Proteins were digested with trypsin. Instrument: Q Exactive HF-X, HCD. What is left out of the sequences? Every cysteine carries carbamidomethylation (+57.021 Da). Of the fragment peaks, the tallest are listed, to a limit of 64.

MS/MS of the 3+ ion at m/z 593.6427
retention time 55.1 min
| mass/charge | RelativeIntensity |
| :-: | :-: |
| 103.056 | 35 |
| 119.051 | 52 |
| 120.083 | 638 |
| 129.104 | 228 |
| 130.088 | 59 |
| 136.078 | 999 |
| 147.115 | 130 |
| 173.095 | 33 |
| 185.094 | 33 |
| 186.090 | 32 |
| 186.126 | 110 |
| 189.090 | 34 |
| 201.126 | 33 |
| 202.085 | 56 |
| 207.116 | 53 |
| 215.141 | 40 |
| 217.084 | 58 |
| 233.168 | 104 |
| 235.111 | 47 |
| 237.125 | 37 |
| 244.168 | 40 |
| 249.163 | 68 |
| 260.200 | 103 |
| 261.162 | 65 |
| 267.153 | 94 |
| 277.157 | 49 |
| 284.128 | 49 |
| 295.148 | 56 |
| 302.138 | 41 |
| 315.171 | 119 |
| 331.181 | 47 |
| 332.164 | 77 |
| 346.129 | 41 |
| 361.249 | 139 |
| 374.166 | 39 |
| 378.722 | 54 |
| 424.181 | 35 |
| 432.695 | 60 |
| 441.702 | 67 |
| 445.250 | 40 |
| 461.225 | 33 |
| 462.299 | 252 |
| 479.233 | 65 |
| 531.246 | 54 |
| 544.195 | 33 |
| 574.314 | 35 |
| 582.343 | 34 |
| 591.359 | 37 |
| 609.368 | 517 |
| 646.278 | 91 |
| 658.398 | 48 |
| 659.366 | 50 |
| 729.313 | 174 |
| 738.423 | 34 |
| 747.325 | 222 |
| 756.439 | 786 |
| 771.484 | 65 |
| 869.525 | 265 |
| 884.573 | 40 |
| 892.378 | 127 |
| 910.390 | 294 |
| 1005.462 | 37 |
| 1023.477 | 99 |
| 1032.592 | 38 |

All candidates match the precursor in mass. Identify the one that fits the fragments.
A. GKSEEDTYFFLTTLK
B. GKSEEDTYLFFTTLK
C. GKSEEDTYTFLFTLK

(B)
The b and y ions that match come to 12 for A, 16 for B and 11 for C.

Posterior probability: 99%
Ion assignments: 120.083 imm. F, 129.104 y(1)-H2O, 130.088 y(1)-NH3, 136.078 imm. Y, 147.115 y(1), 186.126 b(2), 189.090 internal-SE-CO, 215.141 internal-TL, 217.084 internal-SE, 233.168 internal-LF-CO, 249.163 internal-YL-CO, 260.200 y(2), 261.162 internal-LF, 267.153 internal-FF-CO, 277.157 internal-YL, 295.148 internal-FF, 346.129 internal-SEE, 361.249 y(3), 374.166 b(7)²⁺, 378.722 y(6)²⁺, 462.299 y(4), 531.246 b(5), 591.359 y(5)-H2O, 609.368 y(5), 646.278 b(6), 729.313 b(7)-H2O, 738.423 y(6)-H2O, 747.325 b(7), 756.439 y(6), 869.525 y(7), 892.378 b(8)-H2O, 910.390 b(8), 1005.462 b(9)-H2O, 1023.477 b(9), 1032.592 y(8)
Likely co-fragmented peptide: DSVILLEQIR [z=2] - 302.138 b(3), 658.398 y(5), 771.484 y(6), 884.573 y(7)